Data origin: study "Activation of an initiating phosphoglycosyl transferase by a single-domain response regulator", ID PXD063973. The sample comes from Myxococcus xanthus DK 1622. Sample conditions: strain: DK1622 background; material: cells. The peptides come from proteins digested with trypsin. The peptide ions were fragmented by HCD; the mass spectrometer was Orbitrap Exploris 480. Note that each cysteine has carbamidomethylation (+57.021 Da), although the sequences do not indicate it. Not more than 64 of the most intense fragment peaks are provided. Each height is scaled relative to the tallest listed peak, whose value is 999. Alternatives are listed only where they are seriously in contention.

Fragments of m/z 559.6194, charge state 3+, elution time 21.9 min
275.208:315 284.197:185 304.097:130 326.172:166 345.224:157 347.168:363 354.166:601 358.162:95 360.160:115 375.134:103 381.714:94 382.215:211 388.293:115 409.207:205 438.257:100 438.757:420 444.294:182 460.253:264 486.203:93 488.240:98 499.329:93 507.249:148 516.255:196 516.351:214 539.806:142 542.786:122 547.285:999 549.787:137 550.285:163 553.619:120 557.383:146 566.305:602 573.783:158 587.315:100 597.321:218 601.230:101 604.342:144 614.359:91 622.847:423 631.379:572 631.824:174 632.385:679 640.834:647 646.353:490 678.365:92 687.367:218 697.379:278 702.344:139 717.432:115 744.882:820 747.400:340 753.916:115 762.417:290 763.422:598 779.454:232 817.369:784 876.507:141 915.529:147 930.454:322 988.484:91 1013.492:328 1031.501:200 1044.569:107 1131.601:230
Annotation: 347.168 = y3 +N[+0.9840]GR; 460.253 = y4 +L; 547.285 = y5 +S; 646.353 = y6 +V; 747.400 = y7 +T; 587.315 = b5; 702.344 = b6 +D; 817.369 = b7 +D; 930.454 = b8 +L; 1031.501 = b9 +T; 516.255 = b9++; 1013.492 = b9-H2O; 507.249 = b9-H2O++; 553.619 = precursor-H2O+++
Possible identities:
1. TRTEVDDLTVSLN[+0.9840]GR (confidence 0.90)
Modifications: deamidation on N13
Elemental formula: C68H117N21O28
Error: -0.8 ppm
Source protein: DEAD-box ATP-dependent RNA helicase RhpA (deaD, Q1D5I0)
Species: Myxococcus xanthus
Measured neutral mass: 1675.836 Da